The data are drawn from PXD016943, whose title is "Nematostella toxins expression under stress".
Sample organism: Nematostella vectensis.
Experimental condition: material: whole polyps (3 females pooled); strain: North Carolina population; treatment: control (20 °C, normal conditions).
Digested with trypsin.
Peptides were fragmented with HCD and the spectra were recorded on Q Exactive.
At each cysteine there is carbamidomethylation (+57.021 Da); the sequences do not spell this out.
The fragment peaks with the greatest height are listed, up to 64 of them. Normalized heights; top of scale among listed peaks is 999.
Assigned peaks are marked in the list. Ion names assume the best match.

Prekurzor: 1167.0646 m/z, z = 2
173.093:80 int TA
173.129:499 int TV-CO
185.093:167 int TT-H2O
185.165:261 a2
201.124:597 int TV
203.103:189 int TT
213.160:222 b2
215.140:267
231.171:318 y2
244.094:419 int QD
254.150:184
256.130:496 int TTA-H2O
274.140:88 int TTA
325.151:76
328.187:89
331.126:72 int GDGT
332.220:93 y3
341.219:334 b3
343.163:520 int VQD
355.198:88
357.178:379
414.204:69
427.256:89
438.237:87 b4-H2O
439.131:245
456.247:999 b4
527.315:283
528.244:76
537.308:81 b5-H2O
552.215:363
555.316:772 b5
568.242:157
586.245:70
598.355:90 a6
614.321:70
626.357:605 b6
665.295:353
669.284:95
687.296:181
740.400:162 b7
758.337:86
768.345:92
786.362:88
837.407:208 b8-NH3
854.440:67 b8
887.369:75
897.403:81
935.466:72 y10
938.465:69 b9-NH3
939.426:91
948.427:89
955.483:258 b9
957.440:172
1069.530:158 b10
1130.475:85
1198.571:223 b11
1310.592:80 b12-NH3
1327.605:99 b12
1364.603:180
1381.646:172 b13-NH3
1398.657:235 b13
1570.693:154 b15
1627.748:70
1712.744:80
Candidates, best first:
- LVQDVANNTNEEAGDGTTTATVL (99%)
Mods: none | Calculated mass: 2332.1030 Da | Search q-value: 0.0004 | Species: Nematostella vectensis | Specificity: one end was not made by the enzyme | Order not shown by the fragments: L1-V2, G14-D15, G16-A20, V22-L23